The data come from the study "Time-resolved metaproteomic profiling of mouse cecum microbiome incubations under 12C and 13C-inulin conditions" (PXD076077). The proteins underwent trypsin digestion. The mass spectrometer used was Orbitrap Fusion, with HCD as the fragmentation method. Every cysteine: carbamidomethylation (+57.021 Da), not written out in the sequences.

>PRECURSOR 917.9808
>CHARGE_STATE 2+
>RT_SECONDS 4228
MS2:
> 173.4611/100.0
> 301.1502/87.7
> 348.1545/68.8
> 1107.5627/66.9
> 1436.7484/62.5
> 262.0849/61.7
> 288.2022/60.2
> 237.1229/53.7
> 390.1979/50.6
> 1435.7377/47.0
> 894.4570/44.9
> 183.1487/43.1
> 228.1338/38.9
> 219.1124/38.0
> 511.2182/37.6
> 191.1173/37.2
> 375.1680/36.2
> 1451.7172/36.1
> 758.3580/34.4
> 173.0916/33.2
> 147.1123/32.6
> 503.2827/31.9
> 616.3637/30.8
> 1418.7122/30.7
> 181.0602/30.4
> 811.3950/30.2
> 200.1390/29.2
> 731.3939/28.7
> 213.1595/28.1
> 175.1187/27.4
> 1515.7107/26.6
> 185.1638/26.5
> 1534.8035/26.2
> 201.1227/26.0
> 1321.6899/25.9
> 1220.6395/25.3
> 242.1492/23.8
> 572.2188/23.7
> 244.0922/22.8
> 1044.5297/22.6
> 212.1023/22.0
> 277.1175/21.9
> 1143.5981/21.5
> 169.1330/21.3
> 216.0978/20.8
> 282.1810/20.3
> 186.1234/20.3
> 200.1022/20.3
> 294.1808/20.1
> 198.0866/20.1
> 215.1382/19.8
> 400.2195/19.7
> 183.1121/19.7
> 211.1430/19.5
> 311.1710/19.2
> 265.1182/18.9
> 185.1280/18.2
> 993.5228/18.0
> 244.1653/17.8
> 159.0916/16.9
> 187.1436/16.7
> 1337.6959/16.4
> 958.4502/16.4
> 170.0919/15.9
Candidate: TAQVNTLNVYDILGADK (secure, 99%)
Theoretical neutral mass: 1833.9472 Da | Bond coverage: 13 of 16 | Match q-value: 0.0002 | Precursor neutral mass: 1833.947 Da | Stretches of unproven order: T1-A2, G14-D16
Marked peaks:
301.1502 b3
1107.5627 y10
1436.7484 y13+i
390.1979 y4
1435.7377 y13
894.4570 y8
173.0916 b2
147.1123 y1
503.2827 y5
616.3637 y6
1418.7122 y13-NH3
731.3939 y7
1534.8035 y14
1321.6899 y12
1220.6395 y11
242.1492 LGA internal
244.0922 GAD internal
400.2195 b4
993.5228 y9